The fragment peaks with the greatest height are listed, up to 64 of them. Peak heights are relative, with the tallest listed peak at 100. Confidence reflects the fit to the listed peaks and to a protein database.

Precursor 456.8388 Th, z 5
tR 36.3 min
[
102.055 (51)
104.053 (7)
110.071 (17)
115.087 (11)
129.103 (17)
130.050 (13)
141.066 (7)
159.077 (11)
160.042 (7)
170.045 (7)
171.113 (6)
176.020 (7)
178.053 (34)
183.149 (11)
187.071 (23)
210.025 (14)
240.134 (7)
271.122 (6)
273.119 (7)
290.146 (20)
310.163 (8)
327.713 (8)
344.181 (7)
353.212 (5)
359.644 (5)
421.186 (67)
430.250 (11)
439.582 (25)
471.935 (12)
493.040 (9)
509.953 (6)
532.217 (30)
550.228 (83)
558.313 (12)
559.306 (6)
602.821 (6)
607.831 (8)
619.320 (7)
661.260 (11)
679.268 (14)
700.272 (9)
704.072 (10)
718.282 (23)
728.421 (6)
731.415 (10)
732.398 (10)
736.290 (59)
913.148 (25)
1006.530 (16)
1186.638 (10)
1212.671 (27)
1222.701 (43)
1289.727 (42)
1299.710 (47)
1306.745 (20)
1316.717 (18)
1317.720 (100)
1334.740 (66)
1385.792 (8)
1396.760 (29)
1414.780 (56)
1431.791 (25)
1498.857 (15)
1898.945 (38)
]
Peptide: QKLHELQEKLSPLGEEMRD
Certainty: good
Not ruled out: none in contention
Mods: none
Chemical formula: C97H162N28O33S
Theoretical neutral mass: 2279.1580 Da
Precursor mass error: -0.2 ppm
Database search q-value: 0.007
Source protein: Apolipoprotein A-I (APOA1, P02647)
Location: 156-174
Protein's organism: Homo sapiens
Annotated peaks: 290.15 is y2, 421.19 is y3, 550.23 is y4, 679.27 is y5, 736.29 is y6, 1006.53 is b8, 1334.74 is b11, 1431.79 is b12, 273.12 is y2-NH3, 532.22 is y4-H2O, 661.26 is y5-H2O, 718.28 is y6-H2O, 359.64 is y6-H2O++, 240.13 is b2-NH3, 619.32 is b5-NH3, 310.16 is b5-NH3++, 731.42 is b6-H2O, 732.40 is b6-NH3, 559.31 is b9-NH3++, 1317.72 is b11-NH3, 1306.75 is a11, 159.08 is internal GE-CO, 171.11 is internal LG, 187.07 is internal GE, 102.06 is imm E, 104.05 is imm M, 110.07 is imm H

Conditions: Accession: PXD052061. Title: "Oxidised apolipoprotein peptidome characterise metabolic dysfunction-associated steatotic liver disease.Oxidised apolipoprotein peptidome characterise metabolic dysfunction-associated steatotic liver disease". The sample material stems from Homo sapiens. Sample conditions: material: serum. The peptides were analyzed without enzymatic digestion. Instrument used: Q Exactive.